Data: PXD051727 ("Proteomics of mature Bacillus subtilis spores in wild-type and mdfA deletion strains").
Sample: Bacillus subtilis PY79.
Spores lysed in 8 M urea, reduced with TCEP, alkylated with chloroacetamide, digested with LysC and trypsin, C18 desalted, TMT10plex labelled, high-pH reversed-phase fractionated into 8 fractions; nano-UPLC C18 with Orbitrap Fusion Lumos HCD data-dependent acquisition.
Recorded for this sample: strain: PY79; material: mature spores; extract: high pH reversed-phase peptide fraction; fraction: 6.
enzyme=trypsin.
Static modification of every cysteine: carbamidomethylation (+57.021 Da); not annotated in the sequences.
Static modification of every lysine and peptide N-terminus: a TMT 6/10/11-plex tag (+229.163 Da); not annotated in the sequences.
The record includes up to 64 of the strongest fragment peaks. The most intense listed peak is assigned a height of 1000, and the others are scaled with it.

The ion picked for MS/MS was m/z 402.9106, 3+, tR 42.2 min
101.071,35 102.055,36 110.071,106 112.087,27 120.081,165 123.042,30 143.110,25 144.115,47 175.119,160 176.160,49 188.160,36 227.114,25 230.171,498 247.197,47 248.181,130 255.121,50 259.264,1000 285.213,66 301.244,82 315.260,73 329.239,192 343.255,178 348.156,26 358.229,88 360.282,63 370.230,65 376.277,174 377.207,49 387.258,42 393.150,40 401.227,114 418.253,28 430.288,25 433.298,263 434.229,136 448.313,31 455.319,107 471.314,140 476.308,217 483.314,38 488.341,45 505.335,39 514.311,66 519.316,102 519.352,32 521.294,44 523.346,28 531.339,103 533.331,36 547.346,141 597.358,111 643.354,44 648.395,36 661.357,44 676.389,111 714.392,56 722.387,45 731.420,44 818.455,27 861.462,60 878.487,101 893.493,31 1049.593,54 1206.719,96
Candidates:
1) VFAEISRR, secure, 99%
Modifications: only the fixed ones | Molecular formula: C51[13C]4H92N15[15N]O14 | Calculated mass: 1205.7083 Da | Precursor mass error: +1.3 ppm | Cleavages seen: 6 of 7 | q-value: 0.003 | From protein: Glutamate-1-semialdehyde 2,1-aminomutase (hemL, P30949) | Location: 423-430 | Precursor neutral mass: 1205.710 Da | Stretches of unproven order: S6-R7
Matched peaks: 175.119 (y1), 418.253 (y3), 531.339 (y4), 731.420 (y6), 878.487 (y7), 329.239 (b1), 476.308 (b2), 547.346 (b3), 676.389 (b4), 401.227 (y3-NH3), 514.311 (y4-NH3), 643.354 (y5-NH3), 714.392 (y6-NH3), 861.462 (y7-NH3), 301.244 (a1), 448.313 (a2), 519.352 (a3), 648.395 (a4), 1206.719 (precursor), 348.156 (int FAE), 102.055 (Imm-E), 112.087 (Imm-R-NH3), 120.081 (Imm-F), 230.171 (intact tag)